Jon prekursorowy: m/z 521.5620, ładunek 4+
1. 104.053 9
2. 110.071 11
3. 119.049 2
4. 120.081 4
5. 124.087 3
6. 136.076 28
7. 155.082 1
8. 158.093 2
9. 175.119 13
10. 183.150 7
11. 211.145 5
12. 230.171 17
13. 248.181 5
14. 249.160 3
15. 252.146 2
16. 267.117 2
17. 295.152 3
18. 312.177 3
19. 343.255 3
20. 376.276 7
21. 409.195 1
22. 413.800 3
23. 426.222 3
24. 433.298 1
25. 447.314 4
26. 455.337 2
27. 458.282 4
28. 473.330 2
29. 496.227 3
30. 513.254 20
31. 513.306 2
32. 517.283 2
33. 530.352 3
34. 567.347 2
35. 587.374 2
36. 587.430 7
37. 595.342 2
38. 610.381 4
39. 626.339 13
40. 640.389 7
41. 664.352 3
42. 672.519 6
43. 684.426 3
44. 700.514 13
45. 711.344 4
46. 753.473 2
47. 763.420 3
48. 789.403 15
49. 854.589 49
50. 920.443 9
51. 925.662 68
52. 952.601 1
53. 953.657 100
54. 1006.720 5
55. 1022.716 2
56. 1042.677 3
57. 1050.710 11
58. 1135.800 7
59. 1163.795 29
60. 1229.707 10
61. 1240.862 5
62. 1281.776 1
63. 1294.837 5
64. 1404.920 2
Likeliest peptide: (tmt)-K(tmt)IPGVPIMYISNHR
Est. probability: 0.99
Runners-up: none close
Mods: a TMT 6/10/11-plex tag on the N-terminus and a TMT 6/10/11-plex tag on K1
Theoretical neutral mass: 2082.2178 Da
Bonds covered: 12 of 13
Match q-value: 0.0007
Species: Homo sapiens
Observed mass: 2082.219 Da
Order not fixed by the main ion series: P3-G4
Fragment annotation: 175.12 y1, 312.18 y2, 426.22 y3, 513.25 y4, 626.34 y5, 789.40 y6, 920.44 y7, 587.43 b1, 700.51 b2, 854.59 b4, 953.66 b5, 1050.71 b6, 1163.80 b7, 1294.84 b8, 158.09 y1-NH3, 295.15 y2-NH3, 409.20 y3-NH3, 496.23 y4-NH3, 672.52 a2, 925.66 a5, 1022.72 a6, 1135.80 a7, 155.08 int. PG, 183.15 int. IP-CO, 211.15 int. IP, 104.05 Imm-M, 110.07 Imm-H, 136.08 Imm-Y, 230.17 whole tag

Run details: The sample under study is from Homo sapiens. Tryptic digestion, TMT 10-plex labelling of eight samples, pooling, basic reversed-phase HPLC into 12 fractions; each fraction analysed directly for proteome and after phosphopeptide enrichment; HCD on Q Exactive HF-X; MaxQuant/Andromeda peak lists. Sample conditions: strain: iPSC line with NKX2-1 GFP and SFTPC tdTomato reporters; material: iPSC-derived alveolar epithelial type 2 cells; genotype: doxycycline-inducible KRAS G12D in AAVS1; extract: whole proteome; tmt mix: doxycycline vs vehicle. Digestion: trypsin. For these measurements the instrument was Q Exactive HF-X. Fragments with a clear isotope pattern were recalculated as singly charged ions.